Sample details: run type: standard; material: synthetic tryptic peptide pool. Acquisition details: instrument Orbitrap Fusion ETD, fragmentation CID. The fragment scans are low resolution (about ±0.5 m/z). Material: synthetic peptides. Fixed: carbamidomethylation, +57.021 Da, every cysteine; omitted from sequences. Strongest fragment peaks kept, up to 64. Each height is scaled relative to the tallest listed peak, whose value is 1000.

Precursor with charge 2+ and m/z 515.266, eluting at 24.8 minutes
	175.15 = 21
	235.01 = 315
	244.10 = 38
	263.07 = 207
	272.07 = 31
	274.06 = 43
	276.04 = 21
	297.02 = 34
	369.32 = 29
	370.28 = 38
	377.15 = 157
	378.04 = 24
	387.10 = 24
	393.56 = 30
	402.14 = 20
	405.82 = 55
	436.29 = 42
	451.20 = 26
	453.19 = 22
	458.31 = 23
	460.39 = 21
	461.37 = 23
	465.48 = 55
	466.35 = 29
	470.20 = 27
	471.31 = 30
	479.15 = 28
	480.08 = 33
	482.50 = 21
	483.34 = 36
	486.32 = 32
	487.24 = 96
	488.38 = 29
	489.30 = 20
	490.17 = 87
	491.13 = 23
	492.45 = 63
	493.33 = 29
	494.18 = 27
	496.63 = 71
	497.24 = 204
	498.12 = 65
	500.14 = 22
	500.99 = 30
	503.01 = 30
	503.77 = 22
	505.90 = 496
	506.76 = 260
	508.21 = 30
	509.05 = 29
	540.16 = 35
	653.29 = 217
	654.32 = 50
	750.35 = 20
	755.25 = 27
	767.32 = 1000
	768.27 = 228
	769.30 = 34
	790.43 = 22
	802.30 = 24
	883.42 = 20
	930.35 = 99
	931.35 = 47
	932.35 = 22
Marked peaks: 276.04 = y2, 490.17 = y4, 767.32 = y6, 930.35 = y7, 263.07 = b2, 540.16 = b4, 883.42 = b7, 750.35 = y6-NH3, 235.01 = a2, 377.15 = y3 or b3, 653.29 = y5 or b5, 505.90 = p-H2O++, 491.13 = y4 iso1, 768.27 = y6 iso1, 931.35 = y7 iso1
Match: VYNYITEK - 99%
Modified residues: none; Elemental formula: C48H72N10O15; Calculated mass: 1028.5179 Da; Share of listed intensity explained: 59%; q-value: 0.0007